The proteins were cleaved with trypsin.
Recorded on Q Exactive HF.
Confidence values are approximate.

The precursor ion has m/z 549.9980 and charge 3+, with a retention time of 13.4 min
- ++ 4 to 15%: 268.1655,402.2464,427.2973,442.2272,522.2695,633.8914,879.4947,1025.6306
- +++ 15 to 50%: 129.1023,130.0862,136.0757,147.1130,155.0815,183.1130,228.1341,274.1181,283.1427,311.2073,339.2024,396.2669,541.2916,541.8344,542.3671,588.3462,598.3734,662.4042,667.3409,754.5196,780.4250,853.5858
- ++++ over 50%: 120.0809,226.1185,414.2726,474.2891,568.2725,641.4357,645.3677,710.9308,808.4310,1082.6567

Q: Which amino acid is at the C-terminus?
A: Lysine [K].

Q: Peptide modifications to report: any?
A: None to report.

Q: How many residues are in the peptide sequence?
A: 18 amino acid residues.

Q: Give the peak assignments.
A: [(147.1130, "y1"), (414.2726, "y4"), (542.3671, "y5"), (641.4357, "y6"), (754.5196, "y7"), (853.5858, "y8"), (427.2973, "y8^2"), (1025.6306, "y10"), (1082.6567, "y11"), (541.8344, "y11^2"), (598.3734, "y12^2"), (633.8914, "y13^2"), (662.4042, "y14^2"), (710.9308, "y15^2"), (474.2891, "y15^3"), (228.1341, "b3"), (129.1023, "y1-H2O"), (130.0862, "y1-NH3"), (226.1185, "internal PGA"), (268.1655, "internal AVP"), (339.2024, "internal PGAI")]

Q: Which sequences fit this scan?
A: GAVPGAIGGDVIVKPAVK [confident]